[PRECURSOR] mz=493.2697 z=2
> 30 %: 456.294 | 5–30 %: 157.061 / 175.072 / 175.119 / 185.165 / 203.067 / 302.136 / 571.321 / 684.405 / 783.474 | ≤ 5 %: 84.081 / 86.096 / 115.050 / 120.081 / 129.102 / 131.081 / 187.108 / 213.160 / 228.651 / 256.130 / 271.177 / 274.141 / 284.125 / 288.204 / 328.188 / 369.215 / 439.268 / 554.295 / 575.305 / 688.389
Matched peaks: {"y4": 456.29, "y6": 684.41, "y5": 571.32, "b3": 302.14, "b2": 203.07, "y7": 783.47, "a2": 175.07, "internal VL-28": 185.17, "y1": 175.12, "immonium L/I": 86.10, "y4-17": 439.27, "internal DVL": 328.19, "internal VL": 213.16, "y4^2": 228.65, "b3-18": 284.13, "a3": 274.14, "y2-17": 271.18, "y2": 288.20, "y5-17": 554.30}
Peptide call: SDVLDPALR
Estimated probability: 99%
PTMs: none
Calculated mass: 984.5240 Da
Mass error: +0.8 ppm
Matched intensity: 90%
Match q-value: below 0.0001
Protein: ATP-dependent zinc metalloprotease FTSH 9 (KIW84_054568, A0A9D4WTE8)
Neutral mass: 984.525 Da

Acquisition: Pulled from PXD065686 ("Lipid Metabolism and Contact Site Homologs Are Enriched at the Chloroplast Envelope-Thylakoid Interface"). The biological material was derived from Lathyrus oleraceus. Digestion protease: trypsin. The data come from Orbitrap Eclipse.